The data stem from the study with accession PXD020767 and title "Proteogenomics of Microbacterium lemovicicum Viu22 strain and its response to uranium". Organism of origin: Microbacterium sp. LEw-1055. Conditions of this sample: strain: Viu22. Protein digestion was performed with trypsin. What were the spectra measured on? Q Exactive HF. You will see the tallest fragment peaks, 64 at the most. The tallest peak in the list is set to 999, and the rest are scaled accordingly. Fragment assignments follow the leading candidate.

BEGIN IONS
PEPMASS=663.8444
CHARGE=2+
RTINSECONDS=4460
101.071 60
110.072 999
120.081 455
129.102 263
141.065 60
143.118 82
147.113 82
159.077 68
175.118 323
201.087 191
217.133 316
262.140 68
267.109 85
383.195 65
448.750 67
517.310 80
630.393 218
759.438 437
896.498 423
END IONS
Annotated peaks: 101.071 Q immonium, 110.072 H immonium, 120.081 F immonium, 159.077 a2, 175.118 y1, 267.109 internal HE, 448.750 y7++, 517.310 y4, 630.393 y5, 759.438 y6, 896.498 y7
Ranked matches:
- ADPFHELTQLR (prob. 99%)
Elemental formula: C59H91N17O18
Monoisotopic mass: 1325.6728 Da
Precursor error: +1.1 ppm
Bonds covered: 5 of 10
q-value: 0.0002
Neutral mass: 1325.674 Da
Order taken from the database: A1-F4, T8-L10